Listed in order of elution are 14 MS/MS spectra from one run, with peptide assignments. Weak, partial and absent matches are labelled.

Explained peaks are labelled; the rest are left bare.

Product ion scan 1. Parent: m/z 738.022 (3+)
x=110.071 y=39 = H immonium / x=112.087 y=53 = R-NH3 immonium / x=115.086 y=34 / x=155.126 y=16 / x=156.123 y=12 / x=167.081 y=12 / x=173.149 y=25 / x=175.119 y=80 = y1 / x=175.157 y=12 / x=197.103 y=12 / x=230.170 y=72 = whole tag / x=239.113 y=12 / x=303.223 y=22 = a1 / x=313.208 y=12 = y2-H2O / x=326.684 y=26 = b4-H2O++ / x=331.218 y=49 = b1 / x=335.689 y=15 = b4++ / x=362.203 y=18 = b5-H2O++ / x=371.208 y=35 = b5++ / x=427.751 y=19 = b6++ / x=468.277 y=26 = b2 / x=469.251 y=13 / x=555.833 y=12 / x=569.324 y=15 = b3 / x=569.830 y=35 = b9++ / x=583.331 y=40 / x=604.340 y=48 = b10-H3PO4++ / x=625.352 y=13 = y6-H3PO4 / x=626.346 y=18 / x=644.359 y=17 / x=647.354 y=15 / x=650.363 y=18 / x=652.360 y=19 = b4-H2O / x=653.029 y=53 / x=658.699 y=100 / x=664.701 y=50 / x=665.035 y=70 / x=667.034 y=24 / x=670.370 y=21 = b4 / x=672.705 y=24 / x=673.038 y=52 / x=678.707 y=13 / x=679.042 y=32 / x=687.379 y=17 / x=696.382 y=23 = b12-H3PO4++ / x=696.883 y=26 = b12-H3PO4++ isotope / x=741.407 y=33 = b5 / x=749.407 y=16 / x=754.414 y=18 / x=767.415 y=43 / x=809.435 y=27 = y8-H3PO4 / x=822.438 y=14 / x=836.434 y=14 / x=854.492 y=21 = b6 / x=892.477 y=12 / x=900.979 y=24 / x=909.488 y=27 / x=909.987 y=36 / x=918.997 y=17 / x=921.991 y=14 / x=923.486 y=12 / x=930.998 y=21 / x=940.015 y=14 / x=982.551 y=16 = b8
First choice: (tmt)-THTTALAGRS(ph)PSPAS(ph)GRR (low) or (tmt)-THTTALAGRS(ph)PS(ph)PASGRR (very low) or (tmt)-THTTALAGRSPS(ph)PAS(ph)GRR (very low)
Species: Homo sapiens
Observed mass: 2211.044 Da

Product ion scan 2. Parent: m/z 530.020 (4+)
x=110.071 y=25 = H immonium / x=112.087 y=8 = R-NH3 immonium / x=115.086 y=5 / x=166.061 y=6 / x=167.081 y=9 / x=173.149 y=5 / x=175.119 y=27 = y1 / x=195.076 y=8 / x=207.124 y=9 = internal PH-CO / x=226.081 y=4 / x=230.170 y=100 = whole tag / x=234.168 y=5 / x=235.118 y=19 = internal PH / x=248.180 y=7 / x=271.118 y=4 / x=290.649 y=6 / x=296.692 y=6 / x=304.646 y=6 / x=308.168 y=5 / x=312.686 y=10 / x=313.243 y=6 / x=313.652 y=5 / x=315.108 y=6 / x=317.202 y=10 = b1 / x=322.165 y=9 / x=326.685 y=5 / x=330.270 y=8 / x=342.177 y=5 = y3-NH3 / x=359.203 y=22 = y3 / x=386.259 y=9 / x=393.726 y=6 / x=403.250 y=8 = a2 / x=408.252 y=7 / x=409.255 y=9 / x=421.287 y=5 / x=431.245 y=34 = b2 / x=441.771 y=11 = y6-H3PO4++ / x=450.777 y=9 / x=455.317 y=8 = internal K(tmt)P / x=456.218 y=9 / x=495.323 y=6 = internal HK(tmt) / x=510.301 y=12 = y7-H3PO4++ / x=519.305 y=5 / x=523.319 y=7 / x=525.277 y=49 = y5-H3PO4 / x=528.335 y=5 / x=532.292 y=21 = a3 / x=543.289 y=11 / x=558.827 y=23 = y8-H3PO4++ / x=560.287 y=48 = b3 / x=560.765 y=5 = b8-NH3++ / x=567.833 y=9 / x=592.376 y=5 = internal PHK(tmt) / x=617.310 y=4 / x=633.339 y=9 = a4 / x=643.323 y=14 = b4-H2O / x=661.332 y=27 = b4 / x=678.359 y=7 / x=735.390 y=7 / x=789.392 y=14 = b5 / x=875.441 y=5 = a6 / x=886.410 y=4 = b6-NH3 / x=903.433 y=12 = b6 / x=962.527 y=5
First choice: (tmt)-SNETQNPHK(tmt)PS(ph)PSR (very high)
Species: Homo sapiens
Observed mass: 2116.051 Da
Order not fixed by the main ion series: P7-S11, P12-S13

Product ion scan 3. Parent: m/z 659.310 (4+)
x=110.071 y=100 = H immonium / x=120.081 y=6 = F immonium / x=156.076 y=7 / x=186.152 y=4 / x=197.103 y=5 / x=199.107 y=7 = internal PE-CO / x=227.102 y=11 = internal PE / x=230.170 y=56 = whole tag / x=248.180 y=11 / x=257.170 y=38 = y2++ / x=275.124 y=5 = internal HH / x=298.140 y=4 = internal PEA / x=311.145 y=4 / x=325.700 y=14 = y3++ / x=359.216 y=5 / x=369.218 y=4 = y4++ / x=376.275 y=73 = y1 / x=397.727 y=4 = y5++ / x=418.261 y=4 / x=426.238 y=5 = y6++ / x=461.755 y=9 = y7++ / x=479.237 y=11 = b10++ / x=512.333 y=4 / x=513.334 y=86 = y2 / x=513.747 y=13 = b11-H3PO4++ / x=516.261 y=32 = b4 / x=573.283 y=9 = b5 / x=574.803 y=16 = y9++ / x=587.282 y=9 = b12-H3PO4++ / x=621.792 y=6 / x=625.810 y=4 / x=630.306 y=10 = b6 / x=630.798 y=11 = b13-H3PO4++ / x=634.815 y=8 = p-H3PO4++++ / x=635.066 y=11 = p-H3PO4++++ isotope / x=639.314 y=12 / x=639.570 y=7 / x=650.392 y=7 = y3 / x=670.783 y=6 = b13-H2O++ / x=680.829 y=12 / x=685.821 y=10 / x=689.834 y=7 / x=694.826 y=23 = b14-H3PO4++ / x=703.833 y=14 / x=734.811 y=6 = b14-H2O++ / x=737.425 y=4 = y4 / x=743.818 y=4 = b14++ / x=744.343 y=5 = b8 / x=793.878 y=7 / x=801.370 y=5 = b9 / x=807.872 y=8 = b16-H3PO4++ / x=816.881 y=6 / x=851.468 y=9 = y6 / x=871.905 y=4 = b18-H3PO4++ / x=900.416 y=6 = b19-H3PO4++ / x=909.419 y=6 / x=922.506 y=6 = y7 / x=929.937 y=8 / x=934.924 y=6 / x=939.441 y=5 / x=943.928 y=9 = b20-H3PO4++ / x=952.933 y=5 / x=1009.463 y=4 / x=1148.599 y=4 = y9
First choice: (tmt)-GGGDGGGGGRS(ph)FSQPEAGGSHHK(tmt) (very high)
Species: Homo sapiens
Observed mass: 2633.211 Da
Order not fixed by the main ion series: G1-D4, S11-Q14, P15-E16

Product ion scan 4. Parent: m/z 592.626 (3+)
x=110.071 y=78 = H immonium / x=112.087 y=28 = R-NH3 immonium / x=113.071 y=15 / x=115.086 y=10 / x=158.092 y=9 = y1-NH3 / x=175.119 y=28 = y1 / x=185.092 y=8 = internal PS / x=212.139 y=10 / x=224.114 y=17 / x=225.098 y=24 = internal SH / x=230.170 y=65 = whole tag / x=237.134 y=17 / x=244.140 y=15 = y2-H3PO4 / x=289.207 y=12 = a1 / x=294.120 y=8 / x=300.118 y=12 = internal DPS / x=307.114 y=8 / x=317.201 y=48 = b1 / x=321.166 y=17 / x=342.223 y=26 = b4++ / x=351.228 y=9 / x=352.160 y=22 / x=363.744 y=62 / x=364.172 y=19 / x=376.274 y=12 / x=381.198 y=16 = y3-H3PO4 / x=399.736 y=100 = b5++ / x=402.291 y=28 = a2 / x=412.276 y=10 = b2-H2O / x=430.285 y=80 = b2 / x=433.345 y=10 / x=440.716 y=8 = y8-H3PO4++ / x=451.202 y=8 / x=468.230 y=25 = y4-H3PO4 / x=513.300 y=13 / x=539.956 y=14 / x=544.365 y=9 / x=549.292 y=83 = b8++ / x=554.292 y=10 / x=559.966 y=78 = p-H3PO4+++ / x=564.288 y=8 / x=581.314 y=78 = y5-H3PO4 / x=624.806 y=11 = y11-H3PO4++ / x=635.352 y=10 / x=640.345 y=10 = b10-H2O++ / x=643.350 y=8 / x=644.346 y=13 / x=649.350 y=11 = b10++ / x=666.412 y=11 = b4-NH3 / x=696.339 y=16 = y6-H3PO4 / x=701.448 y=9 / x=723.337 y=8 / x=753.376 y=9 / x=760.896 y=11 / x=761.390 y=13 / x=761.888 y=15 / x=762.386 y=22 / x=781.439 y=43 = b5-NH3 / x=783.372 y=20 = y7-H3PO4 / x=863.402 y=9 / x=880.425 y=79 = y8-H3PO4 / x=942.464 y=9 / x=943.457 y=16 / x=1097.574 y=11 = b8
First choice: (tmt)-SIPRDPSDLSHS(ph)R (very high)
Species: Homo sapiens
Observed mass: 1774.856 Da
Order not fixed by the main ion series: P3-R4, P6-D8, L9-S10, H11-S12

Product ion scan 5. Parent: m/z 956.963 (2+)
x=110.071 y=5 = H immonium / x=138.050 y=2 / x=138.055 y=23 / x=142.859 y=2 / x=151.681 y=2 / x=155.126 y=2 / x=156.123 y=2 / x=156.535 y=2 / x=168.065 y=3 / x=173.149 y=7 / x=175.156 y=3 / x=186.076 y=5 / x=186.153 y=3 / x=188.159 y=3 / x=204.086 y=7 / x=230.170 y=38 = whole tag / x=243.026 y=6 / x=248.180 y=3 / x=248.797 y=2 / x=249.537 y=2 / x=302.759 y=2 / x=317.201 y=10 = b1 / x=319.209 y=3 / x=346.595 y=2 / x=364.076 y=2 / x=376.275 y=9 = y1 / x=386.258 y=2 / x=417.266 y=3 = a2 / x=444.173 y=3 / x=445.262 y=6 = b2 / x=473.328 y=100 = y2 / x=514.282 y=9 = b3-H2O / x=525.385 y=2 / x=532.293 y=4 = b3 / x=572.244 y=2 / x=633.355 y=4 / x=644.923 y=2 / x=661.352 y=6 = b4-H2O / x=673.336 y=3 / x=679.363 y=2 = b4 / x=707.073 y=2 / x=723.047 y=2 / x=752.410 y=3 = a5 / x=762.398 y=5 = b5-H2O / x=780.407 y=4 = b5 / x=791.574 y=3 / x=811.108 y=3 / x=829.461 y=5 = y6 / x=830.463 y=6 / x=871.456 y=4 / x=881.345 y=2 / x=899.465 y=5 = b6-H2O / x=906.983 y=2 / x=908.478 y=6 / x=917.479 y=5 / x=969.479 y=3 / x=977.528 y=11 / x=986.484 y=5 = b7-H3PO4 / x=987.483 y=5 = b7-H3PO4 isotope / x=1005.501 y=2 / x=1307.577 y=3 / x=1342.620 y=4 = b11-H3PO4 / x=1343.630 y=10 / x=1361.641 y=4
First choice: (tmt)-SQSFTHS(ph)PSGDPK(tmt) (very high)
Species: Homo sapiens
Observed mass: 1911.911 Da
Order not fixed by the main ion series: H6-S7, P8-D11

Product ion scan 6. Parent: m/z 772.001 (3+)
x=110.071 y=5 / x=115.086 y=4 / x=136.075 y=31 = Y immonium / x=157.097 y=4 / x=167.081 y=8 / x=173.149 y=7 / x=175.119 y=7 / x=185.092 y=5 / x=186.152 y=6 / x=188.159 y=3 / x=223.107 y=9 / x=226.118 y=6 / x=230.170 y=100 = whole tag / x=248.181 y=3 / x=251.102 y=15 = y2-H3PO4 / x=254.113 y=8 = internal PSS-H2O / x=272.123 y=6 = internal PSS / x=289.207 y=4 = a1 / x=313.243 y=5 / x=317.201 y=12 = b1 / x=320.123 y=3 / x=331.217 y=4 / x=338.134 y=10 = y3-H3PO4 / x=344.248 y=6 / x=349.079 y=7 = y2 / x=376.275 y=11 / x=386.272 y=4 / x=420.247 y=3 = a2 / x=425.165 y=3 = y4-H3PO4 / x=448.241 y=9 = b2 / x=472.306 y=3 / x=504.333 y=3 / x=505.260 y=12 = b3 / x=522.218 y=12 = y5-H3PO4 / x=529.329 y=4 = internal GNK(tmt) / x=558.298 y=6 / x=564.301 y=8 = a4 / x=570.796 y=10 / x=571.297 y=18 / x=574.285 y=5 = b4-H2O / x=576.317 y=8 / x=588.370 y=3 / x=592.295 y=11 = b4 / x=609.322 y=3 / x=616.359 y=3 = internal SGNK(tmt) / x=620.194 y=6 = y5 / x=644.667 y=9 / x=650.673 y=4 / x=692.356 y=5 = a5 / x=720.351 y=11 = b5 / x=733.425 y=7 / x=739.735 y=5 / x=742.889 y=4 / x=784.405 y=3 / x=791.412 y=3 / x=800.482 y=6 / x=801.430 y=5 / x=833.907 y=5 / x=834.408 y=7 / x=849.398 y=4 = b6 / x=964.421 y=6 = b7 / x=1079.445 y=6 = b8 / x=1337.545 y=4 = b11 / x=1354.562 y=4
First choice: (tmt)-SMGSQEDDSGNK(tmt)PSSYS(ph) (high) or (tmt)-SMGSQEDDSGNK(tmt)PSS(ph)YS (very low)
Species: Homo sapiens
Observed mass: 2312.981 Da
Order not fixed by the main ion series: S9-N11, P13-S15, Y16-S17

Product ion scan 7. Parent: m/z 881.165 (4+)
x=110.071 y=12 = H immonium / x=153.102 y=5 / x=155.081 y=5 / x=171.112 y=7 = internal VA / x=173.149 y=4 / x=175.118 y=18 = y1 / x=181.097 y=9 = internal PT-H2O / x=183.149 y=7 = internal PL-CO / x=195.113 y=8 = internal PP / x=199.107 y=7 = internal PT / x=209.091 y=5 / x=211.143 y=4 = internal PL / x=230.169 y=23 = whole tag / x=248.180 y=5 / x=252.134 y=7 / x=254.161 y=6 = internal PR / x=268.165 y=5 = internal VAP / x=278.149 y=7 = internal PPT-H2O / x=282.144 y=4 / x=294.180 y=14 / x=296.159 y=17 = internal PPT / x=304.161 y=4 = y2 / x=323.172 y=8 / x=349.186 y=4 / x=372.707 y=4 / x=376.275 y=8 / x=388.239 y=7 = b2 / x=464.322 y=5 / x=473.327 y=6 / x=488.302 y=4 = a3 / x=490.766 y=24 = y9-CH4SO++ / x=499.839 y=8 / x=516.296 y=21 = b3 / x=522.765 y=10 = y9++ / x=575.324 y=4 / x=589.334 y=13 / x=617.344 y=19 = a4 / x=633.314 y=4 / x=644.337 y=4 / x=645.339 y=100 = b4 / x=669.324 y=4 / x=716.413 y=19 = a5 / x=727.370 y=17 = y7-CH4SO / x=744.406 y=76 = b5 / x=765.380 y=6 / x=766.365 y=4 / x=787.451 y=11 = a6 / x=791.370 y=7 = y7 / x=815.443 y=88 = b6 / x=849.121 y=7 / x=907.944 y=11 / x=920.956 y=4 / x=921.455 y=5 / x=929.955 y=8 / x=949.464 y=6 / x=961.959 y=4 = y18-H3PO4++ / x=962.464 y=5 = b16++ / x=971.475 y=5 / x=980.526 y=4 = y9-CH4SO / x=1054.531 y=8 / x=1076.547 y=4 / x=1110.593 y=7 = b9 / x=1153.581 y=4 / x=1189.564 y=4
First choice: (tmt)-GTQEVAPPTPLT(ph)PTSHTANTS(ph)PRPVSGM(ox)ER (low) or (tmt)-GTQEVAPPTPLT(ph)PTS(ph)HTANTSPRPVSGM(ox)ER (very low) or (tmt)-GTQEVAPPTPLT(ph)PTSHT(ph)ANTSPRPVSGM(ox)ER (very low) or (tmt)-GTQEVAPPTPLT(ph)PT(ph)SHTANTSPRPVSGM(ox)ER (very low)
Observed mass: 3520.631 Da

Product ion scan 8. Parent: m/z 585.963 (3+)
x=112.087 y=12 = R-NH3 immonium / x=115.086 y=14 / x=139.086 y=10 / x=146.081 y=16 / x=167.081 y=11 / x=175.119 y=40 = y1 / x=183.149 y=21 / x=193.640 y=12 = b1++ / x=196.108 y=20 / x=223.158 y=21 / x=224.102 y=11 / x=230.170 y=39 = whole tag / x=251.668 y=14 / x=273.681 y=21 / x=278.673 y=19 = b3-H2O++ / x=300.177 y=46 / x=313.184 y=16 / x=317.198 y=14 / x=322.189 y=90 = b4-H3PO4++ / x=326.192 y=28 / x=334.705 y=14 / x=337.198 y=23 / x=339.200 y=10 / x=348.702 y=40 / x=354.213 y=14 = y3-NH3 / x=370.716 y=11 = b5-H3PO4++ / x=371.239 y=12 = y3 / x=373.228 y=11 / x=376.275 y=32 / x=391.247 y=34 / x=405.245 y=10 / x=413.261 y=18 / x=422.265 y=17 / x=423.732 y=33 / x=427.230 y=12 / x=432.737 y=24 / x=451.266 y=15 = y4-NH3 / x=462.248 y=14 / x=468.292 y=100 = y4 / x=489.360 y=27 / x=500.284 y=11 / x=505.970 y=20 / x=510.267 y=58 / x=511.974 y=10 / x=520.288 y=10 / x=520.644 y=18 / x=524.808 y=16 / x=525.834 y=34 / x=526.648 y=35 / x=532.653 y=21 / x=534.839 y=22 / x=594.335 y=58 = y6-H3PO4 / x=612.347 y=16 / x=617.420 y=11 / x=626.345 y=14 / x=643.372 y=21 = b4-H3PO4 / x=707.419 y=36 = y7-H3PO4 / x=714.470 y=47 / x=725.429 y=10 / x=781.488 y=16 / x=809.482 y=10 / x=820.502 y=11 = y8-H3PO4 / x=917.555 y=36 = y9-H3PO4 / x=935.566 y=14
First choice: (tmt)-RSTS(ph)PIIGS(ph)PPVR (low) or (tmt)-RST(ph)SPIIGS(ph)PPVR (very low) or (tmt)-RS(ph)TSPIIGS(ph)PPVR (very low)
Species: Homo sapiens
Observed mass: 1754.867 Da

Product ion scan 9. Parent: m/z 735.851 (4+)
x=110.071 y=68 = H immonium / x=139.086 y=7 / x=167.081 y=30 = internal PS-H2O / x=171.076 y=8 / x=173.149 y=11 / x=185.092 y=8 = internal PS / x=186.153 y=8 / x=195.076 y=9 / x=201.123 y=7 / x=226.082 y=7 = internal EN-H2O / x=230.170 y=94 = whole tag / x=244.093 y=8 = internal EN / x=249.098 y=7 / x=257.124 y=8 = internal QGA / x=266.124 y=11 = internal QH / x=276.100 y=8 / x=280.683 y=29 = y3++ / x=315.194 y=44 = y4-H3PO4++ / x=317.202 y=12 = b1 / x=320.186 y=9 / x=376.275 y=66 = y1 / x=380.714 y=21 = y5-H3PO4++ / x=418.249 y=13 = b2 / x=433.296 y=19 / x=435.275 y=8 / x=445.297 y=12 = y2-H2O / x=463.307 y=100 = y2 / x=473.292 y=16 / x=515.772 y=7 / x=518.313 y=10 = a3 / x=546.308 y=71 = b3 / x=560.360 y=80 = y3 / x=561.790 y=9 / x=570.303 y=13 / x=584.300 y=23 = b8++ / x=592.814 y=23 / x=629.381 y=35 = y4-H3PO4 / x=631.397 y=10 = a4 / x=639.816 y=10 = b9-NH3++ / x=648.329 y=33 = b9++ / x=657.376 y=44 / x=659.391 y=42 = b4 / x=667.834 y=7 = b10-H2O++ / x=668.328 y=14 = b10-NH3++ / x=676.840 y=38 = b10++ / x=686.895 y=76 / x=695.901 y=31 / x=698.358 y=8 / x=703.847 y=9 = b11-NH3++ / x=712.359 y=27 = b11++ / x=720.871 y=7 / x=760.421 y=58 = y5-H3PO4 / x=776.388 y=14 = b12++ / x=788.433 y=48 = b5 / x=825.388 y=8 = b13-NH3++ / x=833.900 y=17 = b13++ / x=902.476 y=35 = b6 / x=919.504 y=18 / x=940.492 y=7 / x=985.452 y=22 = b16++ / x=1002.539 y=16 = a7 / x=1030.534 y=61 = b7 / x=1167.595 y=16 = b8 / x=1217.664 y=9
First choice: (tmt)-STQIENQHQGAQDTSDLMS(ph)PSK(tmt) (very high)
Species: Homo sapiens
Observed mass: 2939.375 Da
Order not fixed by the main ion series: T14-D16, L17-S19

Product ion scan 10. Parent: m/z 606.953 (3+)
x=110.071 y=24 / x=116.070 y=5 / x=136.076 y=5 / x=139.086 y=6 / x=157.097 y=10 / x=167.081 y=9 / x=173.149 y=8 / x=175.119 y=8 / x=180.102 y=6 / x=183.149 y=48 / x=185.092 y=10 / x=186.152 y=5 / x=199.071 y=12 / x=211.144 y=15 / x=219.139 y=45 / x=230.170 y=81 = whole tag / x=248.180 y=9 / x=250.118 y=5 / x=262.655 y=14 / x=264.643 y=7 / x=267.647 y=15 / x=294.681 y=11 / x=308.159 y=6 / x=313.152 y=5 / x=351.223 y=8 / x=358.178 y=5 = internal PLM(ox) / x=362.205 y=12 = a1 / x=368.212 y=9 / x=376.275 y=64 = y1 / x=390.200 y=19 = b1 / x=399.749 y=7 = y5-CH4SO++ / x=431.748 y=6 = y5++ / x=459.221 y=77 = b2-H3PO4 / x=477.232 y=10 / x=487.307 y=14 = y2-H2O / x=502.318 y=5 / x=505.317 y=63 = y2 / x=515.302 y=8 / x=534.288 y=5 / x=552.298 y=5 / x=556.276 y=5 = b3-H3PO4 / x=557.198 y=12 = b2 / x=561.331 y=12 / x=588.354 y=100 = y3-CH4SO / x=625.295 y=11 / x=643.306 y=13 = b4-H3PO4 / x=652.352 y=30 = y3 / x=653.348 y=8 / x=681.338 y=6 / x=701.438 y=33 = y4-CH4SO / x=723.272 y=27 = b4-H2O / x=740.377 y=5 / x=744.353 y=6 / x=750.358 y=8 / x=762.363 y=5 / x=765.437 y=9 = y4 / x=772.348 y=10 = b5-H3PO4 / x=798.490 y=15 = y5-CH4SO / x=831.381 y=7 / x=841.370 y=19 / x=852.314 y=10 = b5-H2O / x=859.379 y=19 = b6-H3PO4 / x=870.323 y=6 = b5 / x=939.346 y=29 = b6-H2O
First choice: (tmt)-C(cam)S(ph)PSESPLM(ox)EK(tmt) (very high)
Species: Homo sapiens
Observed mass: 1817.837 Da
Order not fixed by the main ion series: P3-E5

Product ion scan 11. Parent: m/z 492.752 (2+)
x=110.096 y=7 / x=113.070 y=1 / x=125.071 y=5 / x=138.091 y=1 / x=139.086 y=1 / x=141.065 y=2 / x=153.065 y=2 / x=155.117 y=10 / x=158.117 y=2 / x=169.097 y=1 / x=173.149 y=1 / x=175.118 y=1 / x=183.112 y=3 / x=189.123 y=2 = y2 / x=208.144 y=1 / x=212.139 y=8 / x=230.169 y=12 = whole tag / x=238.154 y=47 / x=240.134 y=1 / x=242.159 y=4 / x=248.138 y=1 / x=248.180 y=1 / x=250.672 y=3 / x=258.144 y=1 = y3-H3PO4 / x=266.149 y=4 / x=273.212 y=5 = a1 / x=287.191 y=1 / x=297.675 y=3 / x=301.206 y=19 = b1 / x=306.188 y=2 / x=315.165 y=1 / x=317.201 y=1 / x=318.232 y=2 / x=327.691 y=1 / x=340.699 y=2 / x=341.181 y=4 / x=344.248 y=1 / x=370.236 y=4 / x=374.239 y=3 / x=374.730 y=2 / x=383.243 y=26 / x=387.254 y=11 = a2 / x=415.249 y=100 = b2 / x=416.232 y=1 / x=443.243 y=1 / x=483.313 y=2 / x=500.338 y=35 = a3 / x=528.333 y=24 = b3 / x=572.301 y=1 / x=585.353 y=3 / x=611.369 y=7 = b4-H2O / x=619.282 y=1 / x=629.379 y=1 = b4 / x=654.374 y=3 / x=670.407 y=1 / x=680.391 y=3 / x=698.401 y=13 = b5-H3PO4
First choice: (tmt)-ANITS(ph)LG (high) or (tmt)-ANIT(ph)SLG (very low)
Species: Homo sapiens
Observed mass: 983.489 Da
Order not fixed by the main ion series: L6-G7

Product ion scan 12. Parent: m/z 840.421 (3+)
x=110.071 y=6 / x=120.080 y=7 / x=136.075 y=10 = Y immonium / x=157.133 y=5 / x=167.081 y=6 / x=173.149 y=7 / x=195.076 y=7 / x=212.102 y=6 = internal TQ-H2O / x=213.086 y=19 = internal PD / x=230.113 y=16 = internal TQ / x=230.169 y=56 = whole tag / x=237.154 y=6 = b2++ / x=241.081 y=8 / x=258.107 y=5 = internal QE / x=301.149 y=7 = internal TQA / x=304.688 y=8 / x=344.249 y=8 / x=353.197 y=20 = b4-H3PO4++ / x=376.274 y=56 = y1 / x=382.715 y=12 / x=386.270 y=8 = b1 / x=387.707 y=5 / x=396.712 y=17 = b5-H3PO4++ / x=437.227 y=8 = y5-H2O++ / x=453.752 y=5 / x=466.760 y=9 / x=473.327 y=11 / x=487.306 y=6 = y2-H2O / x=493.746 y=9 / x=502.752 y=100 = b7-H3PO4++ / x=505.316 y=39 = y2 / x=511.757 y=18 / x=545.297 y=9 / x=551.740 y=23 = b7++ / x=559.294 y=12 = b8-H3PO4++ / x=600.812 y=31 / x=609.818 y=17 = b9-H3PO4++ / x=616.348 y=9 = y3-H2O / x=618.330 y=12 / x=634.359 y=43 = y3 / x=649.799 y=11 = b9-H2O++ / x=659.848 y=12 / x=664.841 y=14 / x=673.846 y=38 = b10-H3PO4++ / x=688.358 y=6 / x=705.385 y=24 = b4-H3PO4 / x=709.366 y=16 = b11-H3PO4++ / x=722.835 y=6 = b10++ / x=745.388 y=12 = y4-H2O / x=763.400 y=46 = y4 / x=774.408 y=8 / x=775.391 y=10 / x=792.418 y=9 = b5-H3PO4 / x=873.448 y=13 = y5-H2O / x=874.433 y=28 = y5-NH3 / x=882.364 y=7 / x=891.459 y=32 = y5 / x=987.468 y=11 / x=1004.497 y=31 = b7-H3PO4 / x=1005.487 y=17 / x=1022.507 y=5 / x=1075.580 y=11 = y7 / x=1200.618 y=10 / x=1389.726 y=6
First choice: (tmt)-RSYS(ph)SPDITQAIQEEEK(tmt) (high) or (tmt)-RSYSS(ph)PDITQAIQEEEK(tmt) (very low) or (tmt)-RS(ph)YSSPDITQAIQEEEK(tmt) (very low)
Species: Homo sapiens
Observed mass: 2518.241 Da
Order not fixed by the main ion series: Y3-D7, I8-Q10, A11-I12

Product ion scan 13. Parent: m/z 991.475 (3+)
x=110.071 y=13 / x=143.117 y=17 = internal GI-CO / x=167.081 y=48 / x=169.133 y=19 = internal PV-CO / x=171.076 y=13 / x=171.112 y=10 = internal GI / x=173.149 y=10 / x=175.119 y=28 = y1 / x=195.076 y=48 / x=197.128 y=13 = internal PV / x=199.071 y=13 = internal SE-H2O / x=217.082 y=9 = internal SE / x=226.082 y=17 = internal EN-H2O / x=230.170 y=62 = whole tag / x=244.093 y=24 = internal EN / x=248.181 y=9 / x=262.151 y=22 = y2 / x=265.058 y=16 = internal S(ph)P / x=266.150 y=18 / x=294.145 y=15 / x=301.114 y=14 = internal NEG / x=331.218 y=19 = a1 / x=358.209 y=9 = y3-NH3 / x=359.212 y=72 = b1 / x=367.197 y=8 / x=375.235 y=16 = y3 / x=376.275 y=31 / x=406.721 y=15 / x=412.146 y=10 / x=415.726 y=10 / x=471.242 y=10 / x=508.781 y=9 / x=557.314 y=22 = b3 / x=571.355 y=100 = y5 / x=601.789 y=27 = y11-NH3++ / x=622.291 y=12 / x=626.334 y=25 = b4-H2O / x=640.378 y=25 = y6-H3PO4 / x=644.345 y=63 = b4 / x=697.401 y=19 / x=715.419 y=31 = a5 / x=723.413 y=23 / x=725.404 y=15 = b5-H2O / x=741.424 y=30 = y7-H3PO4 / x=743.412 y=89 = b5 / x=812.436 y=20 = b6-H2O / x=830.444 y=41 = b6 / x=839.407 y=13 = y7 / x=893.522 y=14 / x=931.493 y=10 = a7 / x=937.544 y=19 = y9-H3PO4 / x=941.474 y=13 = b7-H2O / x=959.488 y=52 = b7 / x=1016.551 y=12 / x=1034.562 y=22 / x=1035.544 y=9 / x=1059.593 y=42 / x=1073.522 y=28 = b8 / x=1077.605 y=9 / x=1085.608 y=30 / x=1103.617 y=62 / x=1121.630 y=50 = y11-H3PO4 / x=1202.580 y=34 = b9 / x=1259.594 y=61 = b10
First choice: (tmt)-EPTSVSENEGIS(ph)TIPSPVTS(ph)PVLSR (low) or (tmt)-EPTSVSENEGIST(ph)IPSPVTS(ph)PVLSR (low)
Species: Homo sapiens
Observed mass: 2971.403 Da

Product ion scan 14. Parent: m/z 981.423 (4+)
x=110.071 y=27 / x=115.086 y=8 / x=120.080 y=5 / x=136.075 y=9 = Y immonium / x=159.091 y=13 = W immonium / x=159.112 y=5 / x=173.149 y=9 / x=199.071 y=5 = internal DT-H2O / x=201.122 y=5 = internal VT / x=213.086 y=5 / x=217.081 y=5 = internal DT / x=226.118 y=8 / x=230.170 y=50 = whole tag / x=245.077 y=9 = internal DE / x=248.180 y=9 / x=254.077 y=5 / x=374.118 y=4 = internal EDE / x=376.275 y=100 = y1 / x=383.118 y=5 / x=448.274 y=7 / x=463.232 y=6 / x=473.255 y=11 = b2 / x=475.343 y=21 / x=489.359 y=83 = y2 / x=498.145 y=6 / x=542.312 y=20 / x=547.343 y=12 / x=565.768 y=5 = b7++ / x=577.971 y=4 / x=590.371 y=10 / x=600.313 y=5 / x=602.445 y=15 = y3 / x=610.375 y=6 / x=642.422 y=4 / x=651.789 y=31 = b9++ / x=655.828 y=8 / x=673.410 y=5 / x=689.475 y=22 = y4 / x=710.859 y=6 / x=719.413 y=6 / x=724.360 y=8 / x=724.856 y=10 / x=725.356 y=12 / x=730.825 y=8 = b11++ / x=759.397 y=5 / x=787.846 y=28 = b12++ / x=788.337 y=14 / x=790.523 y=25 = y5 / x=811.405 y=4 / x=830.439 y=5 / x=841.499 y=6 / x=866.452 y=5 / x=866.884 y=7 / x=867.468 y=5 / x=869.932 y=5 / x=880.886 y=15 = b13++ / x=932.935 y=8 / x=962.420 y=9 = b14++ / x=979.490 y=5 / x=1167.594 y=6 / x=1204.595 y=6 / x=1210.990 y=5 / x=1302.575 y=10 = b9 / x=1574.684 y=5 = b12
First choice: (tmt)-QDRENEEGDTGNWYSSDEDEGGS(ph)S(ph)VTSILK(tmt) (very low) or (tmt)-QDRENEEGDTGNWYS(ph)S(ph)DEDEGGSSVTSILK(tmt) (very low) or (tmt)-QDRENEEGDTGNWYSS(ph)DEDEGGS(ph)SVTSILK(tmt) (very low) or (tmt)-QDRENEEGDTGNWYSS(ph)DEDEGGSS(ph)VTSILK(tmt) (very low)
Observed mass: 3921.663 Da

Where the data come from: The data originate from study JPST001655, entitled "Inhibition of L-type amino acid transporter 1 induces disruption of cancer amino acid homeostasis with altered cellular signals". Taxonomy: Homo sapiens. Sample details: material: biliary tract cancer cells; strain: KKU-100; time: 15 min; extract: Fe(III)-IMAC phosphopeptide enrichment. Enzyme: trypsin. Instrument = Q Exactive.